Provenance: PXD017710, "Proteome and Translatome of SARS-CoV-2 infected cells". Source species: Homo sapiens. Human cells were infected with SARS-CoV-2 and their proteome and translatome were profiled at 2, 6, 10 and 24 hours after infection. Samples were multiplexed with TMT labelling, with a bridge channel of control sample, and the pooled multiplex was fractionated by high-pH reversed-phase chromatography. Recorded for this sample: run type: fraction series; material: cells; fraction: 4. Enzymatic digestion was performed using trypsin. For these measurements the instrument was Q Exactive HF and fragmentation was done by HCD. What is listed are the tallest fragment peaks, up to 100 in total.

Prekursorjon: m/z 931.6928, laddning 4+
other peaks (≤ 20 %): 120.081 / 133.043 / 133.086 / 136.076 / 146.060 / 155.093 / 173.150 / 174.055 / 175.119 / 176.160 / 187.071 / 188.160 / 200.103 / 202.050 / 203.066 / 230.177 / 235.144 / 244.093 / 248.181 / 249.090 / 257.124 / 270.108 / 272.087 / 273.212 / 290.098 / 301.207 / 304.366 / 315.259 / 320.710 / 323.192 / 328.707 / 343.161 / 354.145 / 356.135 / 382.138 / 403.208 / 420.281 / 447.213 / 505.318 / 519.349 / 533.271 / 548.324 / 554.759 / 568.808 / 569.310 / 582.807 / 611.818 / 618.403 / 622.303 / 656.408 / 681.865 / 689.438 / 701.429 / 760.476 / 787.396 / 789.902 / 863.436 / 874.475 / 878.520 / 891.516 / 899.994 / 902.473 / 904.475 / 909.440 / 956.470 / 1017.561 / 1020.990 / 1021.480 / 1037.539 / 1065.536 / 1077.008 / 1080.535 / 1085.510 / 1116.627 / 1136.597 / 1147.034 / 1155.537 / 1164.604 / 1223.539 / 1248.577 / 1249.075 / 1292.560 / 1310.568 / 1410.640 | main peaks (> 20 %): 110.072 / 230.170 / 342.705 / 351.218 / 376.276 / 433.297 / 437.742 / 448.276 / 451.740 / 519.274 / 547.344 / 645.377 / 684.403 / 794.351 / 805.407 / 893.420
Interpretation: (tmt)-AFVHW(diox)YVGEGM(ox)EEGEFSEAREDMAALEK(tmt)
Certainty: high, 90%
Modifications: a TMT 6/10/11-plex tag on the N-terminus, dioxidation on W5, oxidation on M11 and a TMT 6/10/11-plex tag on K28; Chemical formula: C158[13C]8H245N37[15N]2O54S2; Monoisotopic mass: 3722.7275 Da; Error: +3.9 ppm; Intensity explained: 54%; Measured neutral mass: 3722.742 Da; Residues whose order the peaks leave open: G8-M11, G14-E15, S17-E18, A19-D22
Labelled peaks: y1 (376.276) | y2 (505.318) | y3 (618.403) | y4 (689.438) | y5 (760.476) | y6 (891.516) | y10²⁺ (681.865) | y12²⁺ (789.902) | y13²⁺ (863.436) | y15²⁺ (956.470) | y16²⁺ (1020.990) | y17²⁺ (1085.510) | b1 (301.207) | b2 (448.276) | b3 (547.344) | b4 (684.403) | b4²⁺ (342.705) | b5 (902.473) | b5²⁺ (451.740) | b6 (1065.536) | b6²⁺ (533.271) | b7 (1164.604) | b7²⁺ (582.807) | y17-NH3²⁺ (1077.008) | a1 (273.212) | a2 (420.281) | a3 (519.349) | a4 (656.408) | a5 (874.475) | a6 (1037.539) | internal-GE (187.071) | internal-GEG (244.093) | internal-VGEG (343.161) | internal-W(diox)Y-CO (354.145) | internal-HW(diox) (356.135) | internal-W(diox)Y (382.138) | H immonium (110.072) | F immonium (120.081) | Y immonium (136.076) | cleaved tag (230.170)